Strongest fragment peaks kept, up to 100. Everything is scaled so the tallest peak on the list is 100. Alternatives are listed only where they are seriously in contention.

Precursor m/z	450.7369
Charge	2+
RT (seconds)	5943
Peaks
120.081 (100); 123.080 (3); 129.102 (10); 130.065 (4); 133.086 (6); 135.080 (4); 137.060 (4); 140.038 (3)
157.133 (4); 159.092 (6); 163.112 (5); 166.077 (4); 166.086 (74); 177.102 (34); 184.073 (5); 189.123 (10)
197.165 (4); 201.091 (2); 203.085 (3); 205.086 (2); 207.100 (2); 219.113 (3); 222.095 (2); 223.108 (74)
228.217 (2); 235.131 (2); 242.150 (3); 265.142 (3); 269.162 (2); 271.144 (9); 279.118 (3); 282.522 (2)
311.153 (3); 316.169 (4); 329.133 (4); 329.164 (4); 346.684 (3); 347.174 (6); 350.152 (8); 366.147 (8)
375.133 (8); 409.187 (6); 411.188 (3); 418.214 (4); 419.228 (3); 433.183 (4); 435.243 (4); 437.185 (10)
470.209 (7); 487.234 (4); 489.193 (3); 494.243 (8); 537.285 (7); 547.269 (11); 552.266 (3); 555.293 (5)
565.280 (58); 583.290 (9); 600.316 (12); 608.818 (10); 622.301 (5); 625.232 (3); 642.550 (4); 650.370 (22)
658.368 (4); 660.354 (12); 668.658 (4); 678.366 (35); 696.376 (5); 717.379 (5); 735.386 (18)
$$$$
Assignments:
  120.08 imm. F
  166.09 y1
  219.11 int(FA)
  223.11 y2
  242.15 int(AIG)
  279.12 int(MF)
  329.16 b3-H2O
  347.17 b3
  350.15 int(MFA)
  366.15 int(SMF)
  437.19 int(SMFA)
  494.24 b4
  537.29 a5
  547.27 b5-H2O
  565.28 b5
  650.37 a6
  660.35 b6-H2O
  678.37 b6
  717.38 b7-H2O
  735.39 b7
Leading candidate: KSMFAIGF
Match confidence: 98%
PTMs: none | Formula: C43H65N9O10S | Calculated mass: 899.4575 Da | Precursor mass error: +1.9 ppm | Cleavages seen: 5 of 7 | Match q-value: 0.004 | Taxon: Homo sapiens | Neutral mass: 899.459 Da

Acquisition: Derived from Homo sapiens. Recorded for this sample: material: primary tumor tissue (colon); clinical group: colorectal adenocarcinoma; extract: HLA class I peptides (W6/32 immunoprecipitation). The experiment did not involve protease digestion of the sample. Acquired on Orbitrap Ascend.